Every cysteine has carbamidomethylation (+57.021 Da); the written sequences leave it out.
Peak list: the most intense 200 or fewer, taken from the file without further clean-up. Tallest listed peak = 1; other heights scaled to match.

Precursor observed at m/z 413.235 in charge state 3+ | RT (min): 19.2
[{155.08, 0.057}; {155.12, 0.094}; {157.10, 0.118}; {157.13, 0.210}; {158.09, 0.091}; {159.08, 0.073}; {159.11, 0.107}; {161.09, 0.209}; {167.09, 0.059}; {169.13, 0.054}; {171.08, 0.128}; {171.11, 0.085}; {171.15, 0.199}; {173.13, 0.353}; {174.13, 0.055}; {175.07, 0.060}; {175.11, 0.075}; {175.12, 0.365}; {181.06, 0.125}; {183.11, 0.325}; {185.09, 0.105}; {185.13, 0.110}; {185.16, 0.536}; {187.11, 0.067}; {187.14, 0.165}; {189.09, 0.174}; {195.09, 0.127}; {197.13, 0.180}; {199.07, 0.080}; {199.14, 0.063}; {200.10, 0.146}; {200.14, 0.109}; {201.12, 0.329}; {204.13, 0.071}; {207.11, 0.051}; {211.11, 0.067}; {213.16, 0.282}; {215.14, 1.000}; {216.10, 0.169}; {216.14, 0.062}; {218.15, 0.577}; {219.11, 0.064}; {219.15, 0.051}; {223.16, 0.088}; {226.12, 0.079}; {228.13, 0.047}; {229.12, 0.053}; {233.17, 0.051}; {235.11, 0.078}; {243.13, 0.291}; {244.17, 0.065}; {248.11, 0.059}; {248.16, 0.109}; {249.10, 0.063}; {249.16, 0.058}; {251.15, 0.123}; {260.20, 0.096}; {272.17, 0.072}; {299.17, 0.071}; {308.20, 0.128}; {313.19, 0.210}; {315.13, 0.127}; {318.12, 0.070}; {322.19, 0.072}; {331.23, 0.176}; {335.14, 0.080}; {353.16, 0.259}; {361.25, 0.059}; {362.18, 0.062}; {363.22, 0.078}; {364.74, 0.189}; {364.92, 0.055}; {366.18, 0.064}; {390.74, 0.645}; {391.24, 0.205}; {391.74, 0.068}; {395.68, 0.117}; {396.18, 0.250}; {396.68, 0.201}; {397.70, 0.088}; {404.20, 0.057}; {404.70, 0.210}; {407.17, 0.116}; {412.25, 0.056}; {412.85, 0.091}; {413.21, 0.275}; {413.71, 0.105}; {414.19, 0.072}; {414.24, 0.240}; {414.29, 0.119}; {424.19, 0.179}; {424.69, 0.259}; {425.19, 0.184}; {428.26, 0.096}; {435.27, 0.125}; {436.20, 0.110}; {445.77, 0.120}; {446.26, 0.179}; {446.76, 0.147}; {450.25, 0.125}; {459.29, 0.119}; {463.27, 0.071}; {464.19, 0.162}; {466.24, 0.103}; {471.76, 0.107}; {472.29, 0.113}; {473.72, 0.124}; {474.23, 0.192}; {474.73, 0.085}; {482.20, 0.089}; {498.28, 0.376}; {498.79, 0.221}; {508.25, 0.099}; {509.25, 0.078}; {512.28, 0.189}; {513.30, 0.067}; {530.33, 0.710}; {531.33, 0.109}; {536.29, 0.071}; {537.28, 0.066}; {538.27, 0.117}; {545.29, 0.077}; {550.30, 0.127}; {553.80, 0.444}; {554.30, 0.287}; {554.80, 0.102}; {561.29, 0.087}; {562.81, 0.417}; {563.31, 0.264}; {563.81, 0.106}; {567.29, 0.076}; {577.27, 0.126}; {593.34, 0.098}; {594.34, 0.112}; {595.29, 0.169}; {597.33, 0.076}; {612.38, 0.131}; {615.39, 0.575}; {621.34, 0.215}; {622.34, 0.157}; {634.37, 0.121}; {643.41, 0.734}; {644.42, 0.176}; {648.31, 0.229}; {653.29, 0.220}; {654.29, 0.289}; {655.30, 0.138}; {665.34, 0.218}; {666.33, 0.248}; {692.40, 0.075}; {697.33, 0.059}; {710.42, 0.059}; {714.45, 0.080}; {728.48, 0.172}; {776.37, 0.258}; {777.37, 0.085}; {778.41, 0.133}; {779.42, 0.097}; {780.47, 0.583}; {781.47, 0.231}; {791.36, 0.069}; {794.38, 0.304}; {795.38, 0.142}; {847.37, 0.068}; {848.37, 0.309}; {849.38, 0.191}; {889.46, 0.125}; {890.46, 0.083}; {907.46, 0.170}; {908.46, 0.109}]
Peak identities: 218.15 y2 +AK, 331.23 y3 +I, 459.29 y4 +Q, 530.33 y5 +A, 643.41 y6 +L, 780.47 y7 +H, 390.74 y7^2, 498.28 y9^2 +SQ, 562.81 y10^2 +E, 243.13 b2 +LE, 595.29 b5 +SQH, 907.46 b8 +LAQ, 200.14 y2-H2O, 201.12 y2-NH3, 513.30 y5-NH3, 553.80 y10-H2O^2, 577.27 b5-H2O, 889.46 b8-H2O, 215.14 a2, 567.29 a5, 313.19 int LAQ, 322.19 int HLA, 335.14 int SQH-H2O, 353.16 int SQH, 450.25 int QHLA, 466.24 int SQHL, 482.20 int ESQH, 216.14 a2 13C, 219.15 y2 13C, 391.24 y7^2 13C, 391.74 y7^2 13C2, 498.79 y9^2 13C, 531.33 y5 13C, 554.30 y10-H2O^2 13C, 554.80 y10-H2O^2 13C2, 563.31 y10^2 13C, 563.81 y10^2 13C2, 644.42 y6 13C, 781.47 y7 13C, 890.46 b8-H2O 13C, 908.46 b8 13C
Suggested sequence: LESQHLAQIAK
Chance of being right: 99%
Mods: none; Elemental formula: C54H92N16O17; Intensity explained: 37%

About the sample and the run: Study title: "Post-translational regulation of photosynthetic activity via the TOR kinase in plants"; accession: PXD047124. Species sampled: Nicotiana benthamiana. Sample details: material: leaf; treatment: biotin labelling; time: 30 min; extract: streptavidin enrichment of biotinylated proteins. The peptides come from proteins digested with trypsin. Instrument: Q Exactive; fragmentation: HCD.